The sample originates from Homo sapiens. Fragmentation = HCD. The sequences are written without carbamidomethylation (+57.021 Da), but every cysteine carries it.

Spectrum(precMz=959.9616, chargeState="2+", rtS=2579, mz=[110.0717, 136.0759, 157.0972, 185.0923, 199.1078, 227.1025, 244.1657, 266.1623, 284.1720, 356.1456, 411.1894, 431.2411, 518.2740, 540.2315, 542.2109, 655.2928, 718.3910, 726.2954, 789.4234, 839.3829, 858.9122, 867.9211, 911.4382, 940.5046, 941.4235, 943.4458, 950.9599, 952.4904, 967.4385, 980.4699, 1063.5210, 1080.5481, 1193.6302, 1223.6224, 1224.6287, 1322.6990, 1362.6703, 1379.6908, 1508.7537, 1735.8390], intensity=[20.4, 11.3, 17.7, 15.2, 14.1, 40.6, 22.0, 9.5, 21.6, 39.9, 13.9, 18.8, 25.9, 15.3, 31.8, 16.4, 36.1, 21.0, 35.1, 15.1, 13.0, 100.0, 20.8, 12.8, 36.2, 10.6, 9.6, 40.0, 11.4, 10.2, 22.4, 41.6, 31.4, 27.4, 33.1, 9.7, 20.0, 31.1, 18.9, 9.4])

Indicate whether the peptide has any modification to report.
No, none to report.

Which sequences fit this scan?
#1 PSPEEGEIQYASLSFHK (confidence 99%)

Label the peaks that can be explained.
y15^2 = 867.92; y9 = 1080.55; int PE = 227.10; y8 = 952.49; int PEE = 356.15; y6 = 718.39; y7 = 789.42; int PEEGE = 542.21; y10 = 1193.63; y12 = 1379.69; y4 = 518.27; y9-NH3 = 1063.52; y2 = 284.17; b7 = 726.30; y16^2 = 911.44; imm. H = 110.07; y12-NH3 = 1362.67; y13 = 1508.75; y3 = 431.24; a2 = 157.10; int PEEGEI = 655.29; b5 = 540.23; b2 = 185.09; b8 = 839.38; int PE-CO = 199.11; b4 = 411.19; y15-H2O^2 = 858.91; b9 = 967.44; imm. Y = 136.08; parent-H2O^2 = 950.96; y2-H2O = 266.16

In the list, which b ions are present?
b2, b4, b5, b7, b8 and b9.

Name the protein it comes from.
Sialic acid-binding Ig-like lectin 12 (SIGLEC12, Q96PQ1), residues 556 to 572.